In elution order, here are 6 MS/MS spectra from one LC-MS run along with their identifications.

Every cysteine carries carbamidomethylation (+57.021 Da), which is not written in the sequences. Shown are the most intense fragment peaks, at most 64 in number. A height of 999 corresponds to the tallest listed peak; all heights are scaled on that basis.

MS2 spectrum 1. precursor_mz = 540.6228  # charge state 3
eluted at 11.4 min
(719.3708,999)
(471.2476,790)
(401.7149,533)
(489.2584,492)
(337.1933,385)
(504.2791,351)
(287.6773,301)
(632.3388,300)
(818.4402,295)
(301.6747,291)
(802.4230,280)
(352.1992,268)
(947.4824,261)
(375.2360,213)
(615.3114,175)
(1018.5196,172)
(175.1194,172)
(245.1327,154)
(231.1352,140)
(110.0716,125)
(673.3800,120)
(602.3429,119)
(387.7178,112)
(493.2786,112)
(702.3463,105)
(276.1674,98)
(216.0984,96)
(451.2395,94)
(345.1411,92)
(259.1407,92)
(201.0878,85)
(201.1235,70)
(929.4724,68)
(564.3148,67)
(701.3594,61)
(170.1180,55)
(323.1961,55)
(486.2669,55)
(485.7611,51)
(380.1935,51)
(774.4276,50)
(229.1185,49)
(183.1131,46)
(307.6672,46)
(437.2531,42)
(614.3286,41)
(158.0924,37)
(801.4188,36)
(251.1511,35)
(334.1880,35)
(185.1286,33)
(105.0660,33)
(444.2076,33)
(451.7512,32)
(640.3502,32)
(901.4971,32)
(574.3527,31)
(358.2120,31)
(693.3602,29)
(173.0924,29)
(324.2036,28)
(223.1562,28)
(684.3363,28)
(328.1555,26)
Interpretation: HK[+86.0368]HIAEVSQEVTR [90%]
PTMs: hydroxyisobutyrylation on K2
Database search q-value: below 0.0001
From protein: Syntaxin-binding protein 1 (Stxbp1, O08599)
Position in protein: 293-305
Organism: Mus musculus
Neutral mass: 1618.847 Da
What each peak is: 175.1194 is y(1), 276.1674 is y(2), 375.2360 is y(3), 504.2791 is y(4), 632.3388 is y(5), 719.3708 is y(6), 818.4402 is y(7), 947.4824 is y(8), 1018.5196 is y(9), 352.1992 is b(2), 489.2584 is b(3), 245.1327 is b(3)(2+), 602.3429 is b(4), 301.6747 is b(4)(2+), 673.3800 is b(5), 337.1933 is b(5)(2+), 802.4230 is b(6), 401.7149 is b(6)(2+), 901.4971 is b(7), 158.0924 is y(1)-17, 259.1407 is y(2)-17, 358.2120 is y(3)-17, 486.2669 is y(4)-18, 614.3286 is y(5)-18, 615.3114 is y(5)-17, 307.6672 is y(5)-18(2+), 701.3594 is y(6)-18, 702.3463 is y(6)-17, 801.4188 is y(7)-17, 929.4724 is y(8)-18, 334.1880 is b(2)-18, 471.2476 is b(3)-18, 485.7611 is b(8)-18(2+), 324.2036 is a(2), 774.4276 is a(6), 173.0924 is int(AE-28), 183.1131 is int(VT-18), 185.1286 is int(IA), 201.0878 is int(AE), 201.1235 is int(VT), 216.0984 is int(SQ), 223.1562 is int(HI-28), 229.1185 is int(EV), 251.1511 is int(HI), 345.1411 is int(SQE), 444.2076 is int(EVSQ), 110.0716 is immonium H

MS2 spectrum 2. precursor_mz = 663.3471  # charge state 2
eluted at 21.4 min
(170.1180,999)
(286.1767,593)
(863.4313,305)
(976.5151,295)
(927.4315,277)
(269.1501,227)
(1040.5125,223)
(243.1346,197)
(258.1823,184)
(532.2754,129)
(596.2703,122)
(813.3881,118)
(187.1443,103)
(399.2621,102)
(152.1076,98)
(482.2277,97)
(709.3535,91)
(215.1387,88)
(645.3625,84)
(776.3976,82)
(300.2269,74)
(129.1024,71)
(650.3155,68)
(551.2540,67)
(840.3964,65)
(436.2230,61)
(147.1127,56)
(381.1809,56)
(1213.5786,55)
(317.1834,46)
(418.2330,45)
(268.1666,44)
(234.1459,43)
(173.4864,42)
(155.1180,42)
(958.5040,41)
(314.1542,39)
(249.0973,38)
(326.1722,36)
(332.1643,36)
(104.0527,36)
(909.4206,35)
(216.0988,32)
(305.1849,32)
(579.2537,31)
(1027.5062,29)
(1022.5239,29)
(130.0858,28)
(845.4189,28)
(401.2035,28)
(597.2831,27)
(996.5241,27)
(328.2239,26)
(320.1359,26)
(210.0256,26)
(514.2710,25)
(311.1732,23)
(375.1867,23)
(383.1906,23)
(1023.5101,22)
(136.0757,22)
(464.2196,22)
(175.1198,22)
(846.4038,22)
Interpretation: AK[+86.0368]LSMINTM[+15.9949]SK [90%]
PTMs: hydroxyisobutyrylation on K2 and oxidation on M9
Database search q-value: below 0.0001
From protein: Endophilin-A1 (Sh3gl2, Q62420)
Position in protein: 66-76
Organism: Mus musculus
Neutral mass: 1324.680 Da
What each peak is: 147.1127 is y(1), 234.1459 is y(2), 381.1809 is y(3), 482.2277 is y(4), 596.2703 is y(5), 709.3535 is y(6), 840.3964 is y(7), 927.4315 is y(8), 464.2196 is y(8)(2+), 1040.5125 is y(9), 286.1767 is b(2), 399.2621 is b(3), 129.1024 is y(1)-18, 130.0858 is y(1)-17, 317.1834 is y(3)-64, 418.2330 is y(4)-64, 532.2754 is y(5)-64, 579.2537 is y(5)-17, 776.3976 is y(7)-64, 863.4313 is y(8)-64, 909.4206 is y(8)-18, 976.5151 is y(9)-64, 268.1666 is b(2)-18, 269.1501 is b(2)-17, 258.1823 is a(2), 314.1542 is int(LSM-18), 332.1643 is int(LSM), 104.0527 is immonium M

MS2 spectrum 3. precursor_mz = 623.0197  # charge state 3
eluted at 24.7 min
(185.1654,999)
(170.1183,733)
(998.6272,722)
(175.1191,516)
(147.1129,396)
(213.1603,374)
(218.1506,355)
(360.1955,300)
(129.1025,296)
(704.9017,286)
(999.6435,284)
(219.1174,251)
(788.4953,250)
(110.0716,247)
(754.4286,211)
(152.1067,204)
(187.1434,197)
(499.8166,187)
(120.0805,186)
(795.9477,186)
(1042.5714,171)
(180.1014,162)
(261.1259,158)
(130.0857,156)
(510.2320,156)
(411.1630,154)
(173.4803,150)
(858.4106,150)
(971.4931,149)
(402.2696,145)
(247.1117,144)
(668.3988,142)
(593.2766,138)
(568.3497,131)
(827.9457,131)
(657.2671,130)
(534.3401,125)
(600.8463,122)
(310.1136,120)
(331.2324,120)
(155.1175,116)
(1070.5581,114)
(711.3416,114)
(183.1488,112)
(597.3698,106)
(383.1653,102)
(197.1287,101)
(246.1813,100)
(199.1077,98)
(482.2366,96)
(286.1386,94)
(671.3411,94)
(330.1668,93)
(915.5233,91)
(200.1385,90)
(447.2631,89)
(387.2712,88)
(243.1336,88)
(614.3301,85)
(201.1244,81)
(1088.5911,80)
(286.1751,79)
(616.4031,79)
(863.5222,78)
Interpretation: VIM[+15.9949]VTGDHPITAK[+86.0368]AIAK [90%]
PTMs: oxidation on M3 and hydroxyisobutyrylation on K13
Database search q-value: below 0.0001
Neutral mass: 1866.037 Da
What each peak is: 147.1129 is y(1), 218.1506 is y(2), 331.2324 is y(3), 402.2696 is y(4), 616.4031 is y(5), 788.4953 is y(7), 998.6272 is y(9), 499.8166 is y(9)(2+), 568.3497 is y(10)(2+), 754.4286 is y(14)(2+), 827.9457 is y(15)(2+), 213.1603 is b(2), 360.1955 is b(3), 129.1025 is y(1)-18, 130.0857 is y(1)-17, 200.1385 is y(2)-18, 201.1244 is y(2)-17, 795.9477 is y(15)-64(2+), 185.1654 is a(2), 219.1174 is int(M[+15.9949]V-28), 247.1117 is int(M[+15.9949]V), 261.1259 is int(IM[+15.9949]), 286.1751 is int(AK[+86.0368]), 310.1136 is int(GDH), 411.1630 is int(TGDH), 668.3988 is int(PITAK[+86.0368]A), 110.0716 is immonium H

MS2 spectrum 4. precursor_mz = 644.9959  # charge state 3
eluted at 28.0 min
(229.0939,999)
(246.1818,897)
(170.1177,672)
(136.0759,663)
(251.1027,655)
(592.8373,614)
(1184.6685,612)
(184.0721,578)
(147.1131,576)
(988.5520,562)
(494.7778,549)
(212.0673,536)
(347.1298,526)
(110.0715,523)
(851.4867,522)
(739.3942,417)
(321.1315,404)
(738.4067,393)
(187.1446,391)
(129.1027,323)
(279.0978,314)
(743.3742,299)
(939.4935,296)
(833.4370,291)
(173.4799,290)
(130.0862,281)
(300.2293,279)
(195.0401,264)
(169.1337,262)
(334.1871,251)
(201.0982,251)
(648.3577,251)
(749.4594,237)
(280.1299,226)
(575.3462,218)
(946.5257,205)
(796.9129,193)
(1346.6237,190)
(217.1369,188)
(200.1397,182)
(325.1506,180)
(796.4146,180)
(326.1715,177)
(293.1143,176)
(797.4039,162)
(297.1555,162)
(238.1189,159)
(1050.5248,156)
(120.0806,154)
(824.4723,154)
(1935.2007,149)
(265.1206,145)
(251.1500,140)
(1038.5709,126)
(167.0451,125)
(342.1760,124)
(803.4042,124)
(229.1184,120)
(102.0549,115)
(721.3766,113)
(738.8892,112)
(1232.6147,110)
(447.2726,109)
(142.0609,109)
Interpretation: NNIDYEPVHLYK[+86.0368]DVK [90%]
PTMs: hydroxyisobutyrylation on K12
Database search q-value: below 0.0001
Neutral mass: 1931.966 Da
What each peak is: 147.1131 is y(1), 246.1818 is y(2), 575.3462 is y(4), 738.4067 is y(5), 851.4867 is y(6), 988.5520 is y(7), 494.7778 is y(7)(2+), 1184.6685 is y(9), 592.8373 is y(9)(2+), 738.8892 is y(11)(2+), 796.4146 is y(12)(2+), 229.0939 is b(2), 342.1760 is b(3), 129.1027 is y(1)-18, 130.0862 is y(1)-17, 721.3766 is y(5)-17, 648.3577 is y(10)-18(2+), 212.0673 is b(2)-17, 325.1506 is b(3)-17, 201.0982 is a(2), 229.1184 is int(ID), 251.1027 is int(DY-28), 251.1500 is int(HL), 265.1206 is int(YE-28), 279.0978 is int(DY), 293.1143 is int(YE), 326.1715 is int(EPV), 334.1871 is int(PVH), 447.2726 is int(PVHL), 824.4723 is int(PVHLYK[+86.0368]), 102.0549 is immonium E, 110.0715 is immonium H, 136.0759 is immonium Y, 796.9129 is y(12)(2+)+i

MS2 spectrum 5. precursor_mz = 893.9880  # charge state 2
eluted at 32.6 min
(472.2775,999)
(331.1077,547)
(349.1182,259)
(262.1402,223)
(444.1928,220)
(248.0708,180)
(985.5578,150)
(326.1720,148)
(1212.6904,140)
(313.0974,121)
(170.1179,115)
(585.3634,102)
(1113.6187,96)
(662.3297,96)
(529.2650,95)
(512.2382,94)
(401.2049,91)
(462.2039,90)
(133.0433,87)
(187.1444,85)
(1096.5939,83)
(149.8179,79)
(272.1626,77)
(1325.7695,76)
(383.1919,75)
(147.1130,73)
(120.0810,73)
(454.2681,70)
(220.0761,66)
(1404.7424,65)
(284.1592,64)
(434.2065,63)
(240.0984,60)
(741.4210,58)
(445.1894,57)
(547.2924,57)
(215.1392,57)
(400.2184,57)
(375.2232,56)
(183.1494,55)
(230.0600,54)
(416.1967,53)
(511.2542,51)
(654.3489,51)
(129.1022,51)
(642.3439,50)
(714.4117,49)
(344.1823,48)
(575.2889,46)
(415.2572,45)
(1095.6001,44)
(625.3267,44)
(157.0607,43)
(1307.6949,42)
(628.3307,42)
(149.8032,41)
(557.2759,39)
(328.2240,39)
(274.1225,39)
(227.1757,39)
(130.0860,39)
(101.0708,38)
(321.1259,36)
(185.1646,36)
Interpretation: CSTILVQGK[+86.0368]EIPLDK [90%]
PTMs: hydroxyisobutyrylation on K9
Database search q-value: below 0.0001
From protein: Sodium/potassium-transporting ATPase subunit alpha-2 (Atp1a2, Q6PIE5)
Position in protein: 515-529
Organism: Mus musculus
Neutral mass: 1785.961 Da
What each peak is: 147.1130 is y(1), 262.1402 is y(2), 375.2232 is y(3), 472.2775 is y(4), 585.3634 is y(5), 714.4117 is y(6), 985.5578 is y(8), 1113.6187 is y(9), 1212.6904 is y(10), 1325.7695 is y(11), 248.0708 is b(2), 349.1182 is b(3), 462.2039 is b(4), 575.2889 is b(5), 129.1022 is y(1)-18, 130.0860 is y(1)-17, 454.2681 is y(4)-18, 1095.6001 is y(9)-18, 1096.5939 is y(9)-17, 230.0600 is b(2)-18, 331.1077 is b(3)-18, 444.1928 is b(4)-18, 557.2759 is b(5)-18, 133.0433 is a(1), 220.0761 is a(2), 321.1259 is a(3), 434.2065 is a(4), 547.2924 is a(5), 187.1444 is int(TI-28), 215.1392 is int(TI), 227.1757 is int(IL), 272.1626 is int(GK[+86.0368]), 326.1720 is int(PLD), 328.2240 is int(TIL), 344.1823 is int(K[+86.0368]E), 383.1919 is int(GK[+86.0368]E-18), 400.2184 is int(QGK[+86.0368]), 401.2049 is int(GK[+86.0368]E), 415.2572 is int(STIL), 529.2650 is int(QGK[+86.0368]E), 101.0708 is immonium Q

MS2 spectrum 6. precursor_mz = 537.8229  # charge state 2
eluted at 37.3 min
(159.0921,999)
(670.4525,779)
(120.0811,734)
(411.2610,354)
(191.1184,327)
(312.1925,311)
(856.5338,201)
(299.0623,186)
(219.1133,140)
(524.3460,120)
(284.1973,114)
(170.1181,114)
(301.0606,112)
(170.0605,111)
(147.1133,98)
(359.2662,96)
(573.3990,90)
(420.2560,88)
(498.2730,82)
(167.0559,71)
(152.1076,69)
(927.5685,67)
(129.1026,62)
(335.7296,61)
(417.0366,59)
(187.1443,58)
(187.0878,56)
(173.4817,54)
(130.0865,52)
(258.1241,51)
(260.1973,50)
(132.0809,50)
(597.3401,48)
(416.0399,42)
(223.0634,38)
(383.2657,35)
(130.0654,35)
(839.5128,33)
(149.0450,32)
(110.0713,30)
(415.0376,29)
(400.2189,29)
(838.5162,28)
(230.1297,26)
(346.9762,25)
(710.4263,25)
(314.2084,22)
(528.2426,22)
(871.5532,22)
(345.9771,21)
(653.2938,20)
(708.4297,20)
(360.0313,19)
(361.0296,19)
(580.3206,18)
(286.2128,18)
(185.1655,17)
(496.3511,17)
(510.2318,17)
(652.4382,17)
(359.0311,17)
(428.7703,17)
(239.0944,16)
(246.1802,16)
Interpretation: FAWPK[+86.0368]VLK [90%]
PTMs: hydroxyisobutyrylation on K5
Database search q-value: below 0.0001
Neutral mass: 1073.631 Da
What each peak is: 147.1133 is y(1), 260.1973 is y(2), 359.2662 is y(3), 573.3990 is y(4), 670.4525 is y(5), 335.7296 is y(5)(2+), 856.5338 is y(6), 428.7703 is y(6)(2+), 927.5685 is y(7), 219.1133 is b(2), 129.1026 is y(1)-18, 130.0865 is y(1)-17, 839.5128 is y(6)-17, 420.2560 is y(6)-17(2+), 191.1184 is a(2), 230.1297 is int(AW-28), 258.1241 is int(AW), 284.1973 is int(PK[+86.0368]-28), 286.2128 is int(K[+86.0368]V-28), 312.1925 is int(PK[+86.0368]), 314.2084 is int(K[+86.0368]V), 411.2610 is int(PK[+86.0368]V), 498.2730 is int(WPK[+86.0368]), 524.3460 is int(PK[+86.0368]VL), 597.3401 is int(WPK[+86.0368]V), 120.0811 is immonium F, 159.0921 is immonium W

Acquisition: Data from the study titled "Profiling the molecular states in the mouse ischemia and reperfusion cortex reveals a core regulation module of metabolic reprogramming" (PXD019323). The sample was obtained from Mus musculus. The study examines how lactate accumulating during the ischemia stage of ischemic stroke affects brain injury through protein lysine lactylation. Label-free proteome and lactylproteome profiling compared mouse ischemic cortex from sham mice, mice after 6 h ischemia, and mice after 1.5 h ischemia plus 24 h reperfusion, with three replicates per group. The digesting enzyme was trypsin. Tandem mass spectra were obtained on Q Exactive Plus by means of HCD fragmentation.